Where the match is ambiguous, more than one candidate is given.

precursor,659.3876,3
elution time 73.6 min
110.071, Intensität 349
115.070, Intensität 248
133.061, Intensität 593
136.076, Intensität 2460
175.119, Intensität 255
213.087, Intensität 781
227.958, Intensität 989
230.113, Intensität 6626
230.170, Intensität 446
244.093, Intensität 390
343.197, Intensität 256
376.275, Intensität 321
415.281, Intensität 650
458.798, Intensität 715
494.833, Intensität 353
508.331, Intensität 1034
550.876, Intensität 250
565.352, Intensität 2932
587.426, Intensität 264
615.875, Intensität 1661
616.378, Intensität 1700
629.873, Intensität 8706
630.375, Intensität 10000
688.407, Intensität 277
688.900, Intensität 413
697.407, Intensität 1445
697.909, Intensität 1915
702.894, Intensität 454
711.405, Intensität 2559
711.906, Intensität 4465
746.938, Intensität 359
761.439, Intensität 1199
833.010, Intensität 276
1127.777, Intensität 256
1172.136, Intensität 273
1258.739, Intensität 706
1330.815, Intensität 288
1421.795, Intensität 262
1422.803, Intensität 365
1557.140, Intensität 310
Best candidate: (tmt)-K(tmt)IESVNEYVLIPN, 99%
Modifications: a TMT 6/10/11-plex tag on the N-terminus and a TMT 6/10/11-plex tag on K1
Monoisotopic mass: 1975.1396 Da
Explained intensity: 70%
Measured neutral mass: 1975.141 Da
Order taken from the database: I2-E3, V9-L10
Ions assigned:
133.061,y1
136.076,Y immonium
213.087,y2-NH3
230.113,y2
230.170,whole tag
244.093,int(NE)
343.197,y3
415.281,b3 2+
458.798,b4 2+
508.331,b5 2+
565.352,b6 2+
587.426,b1
629.873,b7 2+
630.375,b7 2+ 13C
702.894,b8-NH3 2+
711.405,b8 2+
1258.739,b7
1421.795,b8
1422.803,b8 13C

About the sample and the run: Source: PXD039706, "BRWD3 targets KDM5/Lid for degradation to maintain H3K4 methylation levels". The sample under study is from Drosophila melanogaster. Conditions of this sample: material: embryos; time: 18-24 h after egg laying; extract: anti-HA immunoprecipitation; mixed conditions: BRWD3-HA IP and Oregon-R control IP, 3 replicates each. Proteins were digested with trypsin. The instrument in this experiment was Orbitrap Fusion; ions were fragmented by HCD.